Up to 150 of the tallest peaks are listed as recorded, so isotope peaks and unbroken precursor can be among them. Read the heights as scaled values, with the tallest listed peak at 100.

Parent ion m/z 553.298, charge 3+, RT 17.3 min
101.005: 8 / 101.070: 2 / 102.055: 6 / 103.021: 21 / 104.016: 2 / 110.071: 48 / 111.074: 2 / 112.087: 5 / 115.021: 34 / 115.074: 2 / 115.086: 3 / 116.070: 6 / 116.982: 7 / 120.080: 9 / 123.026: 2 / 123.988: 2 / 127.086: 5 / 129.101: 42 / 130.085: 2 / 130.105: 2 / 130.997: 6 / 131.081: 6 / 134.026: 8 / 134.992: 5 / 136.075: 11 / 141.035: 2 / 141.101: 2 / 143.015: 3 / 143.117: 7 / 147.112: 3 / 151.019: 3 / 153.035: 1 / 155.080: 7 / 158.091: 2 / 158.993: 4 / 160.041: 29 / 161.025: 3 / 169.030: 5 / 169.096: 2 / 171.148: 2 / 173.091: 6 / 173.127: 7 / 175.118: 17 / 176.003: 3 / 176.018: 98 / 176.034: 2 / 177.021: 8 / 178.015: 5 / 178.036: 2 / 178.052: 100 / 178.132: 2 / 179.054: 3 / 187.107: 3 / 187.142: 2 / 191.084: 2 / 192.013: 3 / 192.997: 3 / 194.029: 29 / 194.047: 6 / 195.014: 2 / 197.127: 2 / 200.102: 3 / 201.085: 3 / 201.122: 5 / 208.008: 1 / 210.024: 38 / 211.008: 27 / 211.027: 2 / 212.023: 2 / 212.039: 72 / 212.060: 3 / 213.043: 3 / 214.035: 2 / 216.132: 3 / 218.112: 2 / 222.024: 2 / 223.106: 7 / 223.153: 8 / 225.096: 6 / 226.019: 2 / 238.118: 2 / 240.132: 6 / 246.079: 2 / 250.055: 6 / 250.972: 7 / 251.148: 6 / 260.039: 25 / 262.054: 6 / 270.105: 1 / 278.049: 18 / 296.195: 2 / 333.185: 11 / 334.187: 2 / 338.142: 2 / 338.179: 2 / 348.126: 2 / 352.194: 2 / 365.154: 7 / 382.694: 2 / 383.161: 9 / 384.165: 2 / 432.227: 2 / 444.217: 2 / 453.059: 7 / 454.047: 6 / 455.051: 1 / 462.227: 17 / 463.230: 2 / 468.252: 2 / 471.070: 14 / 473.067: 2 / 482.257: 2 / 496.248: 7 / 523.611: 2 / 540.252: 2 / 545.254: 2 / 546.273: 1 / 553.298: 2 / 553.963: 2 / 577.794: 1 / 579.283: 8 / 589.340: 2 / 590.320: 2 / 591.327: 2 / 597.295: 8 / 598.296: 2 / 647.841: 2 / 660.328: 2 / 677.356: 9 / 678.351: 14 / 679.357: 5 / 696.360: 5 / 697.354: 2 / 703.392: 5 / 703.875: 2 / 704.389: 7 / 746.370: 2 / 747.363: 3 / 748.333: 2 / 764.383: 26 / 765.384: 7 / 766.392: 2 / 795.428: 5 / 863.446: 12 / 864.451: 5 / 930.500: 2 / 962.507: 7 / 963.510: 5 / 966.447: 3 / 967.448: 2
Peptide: TSH(cam)ITVVVSSKEGTR - 55%; alternatively (cam)-TSHITVVVSSKEGTR - 15%
The doubt is over which residue is modified.
Assigned peaks for the first candidate: 175.118 [y1] | 333.185 [y3] | 462.227 [y4] | 590.320 [y5] | 677.356 [y6] | 764.383 [y7] | 382.694 [y7^2] | 863.446 [y8] | 432.227 [y8^2] | 962.507 [y9] | 383.161 [b3] | 496.248 [b4] | 597.295 [b5] | 696.360 [b6] | 795.428 [b7] | 158.091 [y1-NH3] | 444.217 [y4-H2O] | 223.106 [y4-NH3^2] | 660.328 [y6-NH3] | 746.370 [y7-H2O] | 747.363 [y7-NH3] | 365.154 [b3-H2O] | 579.283 [b5-H2O] | 678.351 [b6-H2O] | 482.257 [b9-H2O^2] | 468.252 [a4] | 553.298 [prec^3] | 102.055 [immonium E] | 110.071 [immonium H] | 112.087 [immonium R-NH3] | 111.074 [immonium H 13C] | 334.187 [y3 13C] | 384.165 [b3 13C] | 463.230 [y4 13C] | 591.327 [y5 13C] | 598.296 [b5 13C] | 679.357 [b6-H2O 13C] | 765.384 [y7 13C] | 766.392 [y7 13C2] | 864.451 [y8 13C] | 963.510 [y9 13C]

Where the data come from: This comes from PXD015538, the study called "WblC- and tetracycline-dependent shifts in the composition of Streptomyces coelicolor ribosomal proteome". The biological source of the sample is Streptomyces coelicolor A3(2). Sample details: strain: A3(2); material: 70S ribosome fraction; genotype: wblC deletion mutant; treatment: tetracycline; dose: 0.25 µg/ml; time: 2 h. Protein cleavage by trypsin. Instrument: Q Exactive; fragmentation: HCD.